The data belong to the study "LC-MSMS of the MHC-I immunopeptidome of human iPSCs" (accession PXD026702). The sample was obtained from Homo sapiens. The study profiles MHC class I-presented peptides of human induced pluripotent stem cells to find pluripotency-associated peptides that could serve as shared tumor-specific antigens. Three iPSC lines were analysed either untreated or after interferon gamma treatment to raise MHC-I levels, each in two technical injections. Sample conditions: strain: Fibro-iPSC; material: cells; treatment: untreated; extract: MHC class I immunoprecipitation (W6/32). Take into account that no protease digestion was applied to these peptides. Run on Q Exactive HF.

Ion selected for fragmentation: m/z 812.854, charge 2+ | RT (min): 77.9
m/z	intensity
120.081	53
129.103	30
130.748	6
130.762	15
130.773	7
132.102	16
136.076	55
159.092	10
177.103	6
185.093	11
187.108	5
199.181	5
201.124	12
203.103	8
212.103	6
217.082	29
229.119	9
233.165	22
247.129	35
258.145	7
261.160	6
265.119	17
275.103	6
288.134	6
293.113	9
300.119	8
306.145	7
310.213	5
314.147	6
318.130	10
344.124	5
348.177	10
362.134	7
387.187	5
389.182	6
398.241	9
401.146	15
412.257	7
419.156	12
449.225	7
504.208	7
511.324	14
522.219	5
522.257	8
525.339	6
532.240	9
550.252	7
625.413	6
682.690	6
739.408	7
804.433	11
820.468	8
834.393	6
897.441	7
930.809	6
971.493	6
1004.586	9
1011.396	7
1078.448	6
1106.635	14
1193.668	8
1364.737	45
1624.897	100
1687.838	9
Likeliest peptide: EYSGLSDGYGFTTDL
Confidence in the match: 90%
Also possible: none in contention
PTMs: none
Elemental formula: C72H101N15O28
Calculated mass: 1623.6940 Da
Matched intensity: 36%
Bonds covered: 6 of 14
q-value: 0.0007
Source protein: Heterogeneous nuclear ribonucleoprotein F (HNRNPF, P52597)
Species: Homo sapiens
Ion assignments: 132.102 y1; 247.129 y2; 348.177 y3; 449.225 y4; 293.113 b2; 550.252 b5; 229.119 y2-H2O; 275.103 b2-H2O; 362.134 b3-H2O; 419.156 b4-H2O; 532.240 b5-H2O; 265.119 a2; 522.257 a5; 258.145 SGL internal; 288.134 GFT-H2O internal; 300.119 TTD-H2O internal; 306.145 GFT internal; 318.130 TTD internal; 120.081 immonium F; 136.076 immonium Y